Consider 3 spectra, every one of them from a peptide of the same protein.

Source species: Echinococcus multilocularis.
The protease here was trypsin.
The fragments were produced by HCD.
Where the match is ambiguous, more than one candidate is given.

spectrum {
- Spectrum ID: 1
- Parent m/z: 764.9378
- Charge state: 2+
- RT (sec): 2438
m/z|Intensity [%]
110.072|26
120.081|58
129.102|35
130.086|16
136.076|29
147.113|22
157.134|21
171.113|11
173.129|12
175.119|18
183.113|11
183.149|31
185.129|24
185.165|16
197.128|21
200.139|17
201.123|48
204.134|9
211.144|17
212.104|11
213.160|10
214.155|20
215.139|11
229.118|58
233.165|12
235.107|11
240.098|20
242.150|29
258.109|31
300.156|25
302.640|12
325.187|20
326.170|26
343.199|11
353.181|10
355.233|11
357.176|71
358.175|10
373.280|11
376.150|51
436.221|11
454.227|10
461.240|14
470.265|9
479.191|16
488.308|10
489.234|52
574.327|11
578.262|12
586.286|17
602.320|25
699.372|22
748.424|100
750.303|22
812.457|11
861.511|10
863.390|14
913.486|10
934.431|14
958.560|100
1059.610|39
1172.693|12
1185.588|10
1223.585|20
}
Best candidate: VEQLTPLPYDLIK
Certainty: secure, 99%
Marked peaks:
y1-H2O	129.10
y1-NH3	130.09
immonium Y	136.08
y1	147.11
a2	201.12
b2	229.12
int(QLT-H2O)	325.19
int(QLT)	343.20
b3	357.18
y3	373.28
int(PYD)	376.15
b4	470.27
y4	488.31
int(LPYD)	489.23
int(PLPYD)	586.29
int(PYDLI)	602.32
int(PLPYDL)	699.37
y6	748.42
y7	861.51
y8	958.56
y9	1059.61
y10	1172.69
Likely interfering peptide: IADFFALGDVC[Carbamidomethyl]DGK [z=2] - b2 185.13, y2 204.13, b3 300.16, y4 479.19, y5 578.26, y8 863.39, y9 934.43

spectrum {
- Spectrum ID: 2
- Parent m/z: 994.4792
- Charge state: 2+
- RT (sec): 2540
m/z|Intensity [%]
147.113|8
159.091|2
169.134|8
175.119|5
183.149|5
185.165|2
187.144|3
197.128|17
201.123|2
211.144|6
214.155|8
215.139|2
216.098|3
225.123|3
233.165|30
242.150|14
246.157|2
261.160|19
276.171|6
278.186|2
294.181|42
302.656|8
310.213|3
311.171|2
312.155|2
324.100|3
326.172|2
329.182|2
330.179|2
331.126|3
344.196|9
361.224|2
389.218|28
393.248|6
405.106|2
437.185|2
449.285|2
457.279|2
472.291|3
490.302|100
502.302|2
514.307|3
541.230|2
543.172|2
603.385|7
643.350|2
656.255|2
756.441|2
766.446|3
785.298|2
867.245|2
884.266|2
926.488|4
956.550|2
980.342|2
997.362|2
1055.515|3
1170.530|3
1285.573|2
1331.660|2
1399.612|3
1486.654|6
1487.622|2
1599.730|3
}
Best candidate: FLQLSNDDEC[Carbamidomethyl]YIPVFK
Certainty: secure, 99%
Marked peaks:
y1	147.11
int(PV-CO)	169.13
int(IP-CO)	183.15
int(PV)	197.13
int(LS)	201.12
int(IP)	211.14
int(LQ-CO)	214.16
a2	233.17
int(LQ)	242.15
b2	261.16
y2-H2O	276.17
y2	294.18
int(IPV)	310.21
int(QLS-H2O)	311.17
int(C[Carbamidomethyl]Y)	324.10
int(QLS)	329.18
int(PVF)	344.20
a3	361.22
b3	389.22
y3	393.25
int(DEC[Carbamidomethyl])	405.11
int(C[Carbamidomethyl]YI)	437.19
int(IPVF)	457.28
y4-H2O	472.29
y4	490.30
b4	502.30
y5	603.39
y6	766.45
y7	926.49
y8	1055.52
y10	1285.57
y11	1399.61
y12	1486.65
y13	1599.73

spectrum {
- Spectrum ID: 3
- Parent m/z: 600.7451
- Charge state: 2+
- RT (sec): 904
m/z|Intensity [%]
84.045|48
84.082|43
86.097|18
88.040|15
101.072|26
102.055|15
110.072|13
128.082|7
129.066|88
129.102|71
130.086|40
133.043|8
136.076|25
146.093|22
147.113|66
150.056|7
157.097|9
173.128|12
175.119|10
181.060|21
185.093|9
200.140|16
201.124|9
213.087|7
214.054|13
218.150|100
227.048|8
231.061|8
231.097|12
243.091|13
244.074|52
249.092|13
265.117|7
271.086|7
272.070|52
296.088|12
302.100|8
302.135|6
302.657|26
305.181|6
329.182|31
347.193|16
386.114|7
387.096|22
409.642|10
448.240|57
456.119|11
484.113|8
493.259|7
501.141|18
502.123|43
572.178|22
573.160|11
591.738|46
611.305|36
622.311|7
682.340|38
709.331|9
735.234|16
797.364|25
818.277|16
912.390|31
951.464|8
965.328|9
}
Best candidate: QC[Carbamidomethyl]DDAYTEAK
Certainty: secure, 99%
Marked peaks:
immonium E-H2O	84.05
immonium K-NH3	84.08
immonium D	88.04
a1	101.07
immonium E	102.06
y1-H2O	129.10
y1-NH3	130.09
immonium C(cam)	133.04
immonium Y	136.08
y1	147.11
y2-H2O	200.14
y2-NH3	201.12
int(TE-H2O)	213.09
y2	218.15
int(DD)	231.06
int(TE)	231.10
int(YT)	265.12
b2-H2O	271.09
b2-NH3	272.07
int(DDA)	302.10
int(TEA)	302.14
y3-H2O	329.18
y3	347.19
b3-H2O	386.11
b3-NH3	387.10
y4	448.24
b4-H2O	501.14
b4-NH3	502.12
b5-H2O	572.18
b5-NH3	573.16
p-H2O^2	591.74
y5	611.31
y6	682.34
b6-H2O	735.23
y7	797.36
y8	912.39
b8-H2O	965.33

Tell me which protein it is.
2-oxoglutarate dehydrogenase, mitochondrial (EmuJ_000429700, A0A068XXW5).

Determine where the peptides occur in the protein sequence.
QCDDAYTEAK (546-555), FLQLSNDDECYIPVFK (775-790), VEQLTPLPYDLIK (906-918).

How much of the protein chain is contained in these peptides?
39 of 999 residues, which is 4%.